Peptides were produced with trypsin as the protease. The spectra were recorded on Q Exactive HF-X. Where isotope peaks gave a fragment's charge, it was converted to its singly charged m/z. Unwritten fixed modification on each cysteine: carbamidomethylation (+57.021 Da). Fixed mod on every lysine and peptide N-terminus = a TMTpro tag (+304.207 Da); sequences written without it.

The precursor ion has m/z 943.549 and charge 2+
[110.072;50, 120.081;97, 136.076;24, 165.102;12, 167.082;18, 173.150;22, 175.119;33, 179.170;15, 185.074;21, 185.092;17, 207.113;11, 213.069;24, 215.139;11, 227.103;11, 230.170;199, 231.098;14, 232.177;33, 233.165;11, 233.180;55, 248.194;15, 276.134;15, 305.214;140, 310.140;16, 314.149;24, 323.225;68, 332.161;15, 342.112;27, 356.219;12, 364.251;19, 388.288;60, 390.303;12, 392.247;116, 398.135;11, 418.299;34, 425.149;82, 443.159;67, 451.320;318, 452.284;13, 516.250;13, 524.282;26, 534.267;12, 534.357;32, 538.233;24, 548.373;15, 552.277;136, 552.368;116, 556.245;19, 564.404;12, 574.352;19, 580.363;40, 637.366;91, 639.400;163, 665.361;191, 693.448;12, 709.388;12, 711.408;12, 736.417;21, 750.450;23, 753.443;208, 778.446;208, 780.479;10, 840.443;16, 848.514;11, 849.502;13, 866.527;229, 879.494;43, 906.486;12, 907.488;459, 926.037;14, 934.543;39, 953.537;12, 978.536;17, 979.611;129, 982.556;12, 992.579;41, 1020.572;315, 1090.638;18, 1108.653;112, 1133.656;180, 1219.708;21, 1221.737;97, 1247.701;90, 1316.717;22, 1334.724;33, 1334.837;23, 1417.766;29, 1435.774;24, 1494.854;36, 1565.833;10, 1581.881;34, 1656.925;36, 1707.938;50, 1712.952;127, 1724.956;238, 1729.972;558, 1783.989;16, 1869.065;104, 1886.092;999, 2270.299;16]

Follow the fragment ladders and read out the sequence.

The neutral mass of the precursor (m/z 943.549, 2+) is 1885.083 Da.

y series, C-terminal residue first, counted from water plus a proton (19.018):
y1 451.320: +432.302 = K(+304.21)
y2 552.368: +101.048 = T
y3 639.400: +87.032 = S
y4 753.443: +114.043 = N
y5 866.527: +113.084 = L/I
y6 979.611: +113.084 = L/I
y7 1108.653: +129.042 = E
y8 1221.737: +113.084 = L/I
y10 1494.854: +273.117 = perhaps C(+57.02) + L/I, or S + W (order unknown)
Whole peptide (MH+) minus the last y ion: 391.24 = S with the terminal +304.21

b ions, from the N-terminus, starting at a proton (1.007):
b1 392.247: +391.240 = S with the terminal +304.21
b2 552.277: +160.030 = C(+57.02)
b3 665.361: +113.084 = L/I
b4 778.446: +113.085 = L/I
b5 907.488: +129.042 = E
b6 1020.572: +113.084 = L/I
b7 1133.656: +113.084 = L/I
b8 1247.701: +114.045 = N
b9 1334.724: +87.023 = S
b10 1435.774: +101.050 = T
What is left from the last b ion to MH+ less water: 432.31 = K(+304.21)

Answer: the peptide is SCILEILNSTK, with calculated mass 1885.084 Da. Caveat: nothing in these steps tells L from I.

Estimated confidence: 0.99
Interpreted peaks:
ion	m/z
tag ion	305.214
internal ILE	356.219
a1	364.251
b1	392.247
y1	451.320
internal CILE	516.250
a2	524.282
b2-H2O	534.267
y2-H2O	534.357
b2	552.277
y2	552.368
a3	637.366
y3	639.400
b3	665.361
y4-NH3	736.417
a4	750.450
y4	753.443
b4	778.446
y5-H2O	848.514
y5-NH3	849.502
y5	866.527
a5	879.494
b5	907.488
p-H2O^2	934.543
y6	979.611
a6	992.579
b6	1020.572
y7-H2O	1090.638
y7	1108.653
b7	1133.656
a8	1219.708
y8	1221.737
b8	1247.701
b9-H2O	1316.717
b9	1334.724
b10-H2O	1417.766
b10	1435.774
y10	1494.854
p	1886.092